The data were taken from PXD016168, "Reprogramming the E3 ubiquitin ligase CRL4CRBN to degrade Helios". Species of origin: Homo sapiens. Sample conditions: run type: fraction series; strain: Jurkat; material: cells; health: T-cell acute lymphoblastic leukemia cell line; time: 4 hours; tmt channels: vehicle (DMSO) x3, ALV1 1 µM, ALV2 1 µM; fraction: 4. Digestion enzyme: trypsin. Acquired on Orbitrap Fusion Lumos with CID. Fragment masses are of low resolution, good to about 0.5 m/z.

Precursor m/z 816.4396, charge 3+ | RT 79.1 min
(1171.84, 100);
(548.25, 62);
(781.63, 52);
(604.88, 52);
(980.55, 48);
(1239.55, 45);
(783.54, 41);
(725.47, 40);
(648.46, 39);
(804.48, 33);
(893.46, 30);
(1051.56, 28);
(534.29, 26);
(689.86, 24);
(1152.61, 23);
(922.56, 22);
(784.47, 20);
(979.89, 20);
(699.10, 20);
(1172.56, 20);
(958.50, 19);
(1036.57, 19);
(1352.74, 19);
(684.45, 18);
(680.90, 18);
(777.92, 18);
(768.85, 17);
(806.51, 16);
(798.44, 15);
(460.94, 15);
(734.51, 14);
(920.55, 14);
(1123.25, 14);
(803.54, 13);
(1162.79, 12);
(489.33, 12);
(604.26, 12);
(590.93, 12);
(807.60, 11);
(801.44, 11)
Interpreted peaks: [(489.33, "y2 +LK(+229.16)"), (604.26, "y3 +D"), (806.51, "y5 +SD"), (893.46, "y6 +S"), (980.55, "y7 +S"), (1051.56, "y8 +A"), (1152.61, "y9 +T"), (1239.55, "y10 +S"), (1352.74, "y11 +L"), (958.50, "b8"), (548.25, "b9^2+ +H"), (604.88, "b10^2+ +L"), (648.46, "b11^2+ +S"), (699.10, "b12^2+ +T"), (734.51, "b13^2+ +A"), (777.92, "b14^2+ +S"), (979.89, "b18^2+"), (1036.57, "b19^2+ +L"), (689.86, "b12-H2O^2+"), (725.47, "b13-H2O^2+"), (768.85, "b14-H2O^2+"), (922.56, "b17^2+ or y16-H2O^2+")]
Ranking:
#1 (+229.16)-GSVILDSGHLSTASSSDDLK(+229.16) 99%
Matched intensity: 57%; Bond coverage: 11 of 19; Species: Homo sapiens; Precursor neutral mass: 2446.297 Da